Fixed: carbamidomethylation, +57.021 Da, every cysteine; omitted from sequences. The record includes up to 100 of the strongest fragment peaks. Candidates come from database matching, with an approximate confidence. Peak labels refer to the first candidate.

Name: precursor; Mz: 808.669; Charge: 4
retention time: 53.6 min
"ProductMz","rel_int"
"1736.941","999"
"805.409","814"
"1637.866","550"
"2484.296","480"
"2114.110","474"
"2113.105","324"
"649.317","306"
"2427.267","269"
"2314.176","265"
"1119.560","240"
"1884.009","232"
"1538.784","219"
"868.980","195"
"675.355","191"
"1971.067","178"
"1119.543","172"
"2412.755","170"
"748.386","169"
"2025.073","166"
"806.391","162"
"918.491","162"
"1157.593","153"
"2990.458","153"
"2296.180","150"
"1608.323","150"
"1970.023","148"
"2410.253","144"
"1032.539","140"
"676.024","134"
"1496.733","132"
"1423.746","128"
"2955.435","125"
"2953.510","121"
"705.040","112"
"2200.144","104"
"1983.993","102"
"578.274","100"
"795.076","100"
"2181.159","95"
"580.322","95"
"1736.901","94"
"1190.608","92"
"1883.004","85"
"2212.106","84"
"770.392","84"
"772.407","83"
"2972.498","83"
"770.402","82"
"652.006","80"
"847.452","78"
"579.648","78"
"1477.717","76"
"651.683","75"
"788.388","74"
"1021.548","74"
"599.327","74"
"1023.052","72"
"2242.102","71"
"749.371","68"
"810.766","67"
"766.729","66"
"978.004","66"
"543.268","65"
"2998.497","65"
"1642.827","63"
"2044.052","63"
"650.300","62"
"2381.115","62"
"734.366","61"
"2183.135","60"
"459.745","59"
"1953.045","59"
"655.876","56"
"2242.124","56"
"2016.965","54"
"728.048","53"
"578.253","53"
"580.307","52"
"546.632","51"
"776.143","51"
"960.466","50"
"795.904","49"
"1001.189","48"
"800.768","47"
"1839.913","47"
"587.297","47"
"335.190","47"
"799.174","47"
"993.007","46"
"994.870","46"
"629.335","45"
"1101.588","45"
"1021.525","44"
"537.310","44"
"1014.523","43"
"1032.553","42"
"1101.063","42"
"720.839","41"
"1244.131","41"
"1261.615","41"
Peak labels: {"335.190": "y3", "459.745": "y9++", "546.632": "b15+++", "578.274": "y5", "579.648": "b16+++", "587.297": "y12-NH3++", "649.317": "y6", "705.040": "b20+++", "748.386": "y7", "788.388": "y8-NH3", "805.409": "y8", "847.452": "y17++", "868.980": "b16++", "918.491": "y9", "1014.523": "y10-H2O", "1021.548": "b19++", "1032.539": "y10", "1119.560": "y11", "1157.593": "b22++", "1190.608": "y12", "1261.615": "y13", "1477.717": "y15-H2O", "1538.784": "b14", "1637.866": "b15", "1736.941": "b16", "1884.009": "b17", "1953.045": "b18-H2O", "1971.067": "b18", "2025.073": "b19-NH3", "2113.105": "b20", "2114.110": "b20 M+1", "2183.135": "b21-NH3", "2200.144": "b21", "2296.180": "b22-H2O", "2314.176": "b22", "2410.253": "b23-NH3", "2427.267": "b23", "2484.296": "b24", "2972.498": "y29-H2O", "2990.458": "y29", "2998.497": "b29"}
Peptide matches:
1. IKPSTVHSAFQIDNVVFSAASNLGVADQTKS [99%]
Theoretical neutral mass: 3230.6572 Da; Share of listed intensity explained: 64%; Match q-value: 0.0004; Source protein: T9SS C-terminal target domain-containing protein (D1632_13150, A0A3M7L997); Position in protein: 149-179; Taxon: Chryseobacterium nematophagum; Precursor neutral mass: 3230.647 Da; Specificity: one end was not made by the enzyme

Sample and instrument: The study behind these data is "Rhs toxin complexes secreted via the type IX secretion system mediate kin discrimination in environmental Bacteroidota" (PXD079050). The sample derives from Chryseobacterium nematophagum. The sample: material: culture supernatant (secreted proteins); genotype: wild type; time: overnight culture; extract: TCA precipitation. The peptides come from proteins digested with trypsin. The experiment used timsTOF HT as its mass spectrometer.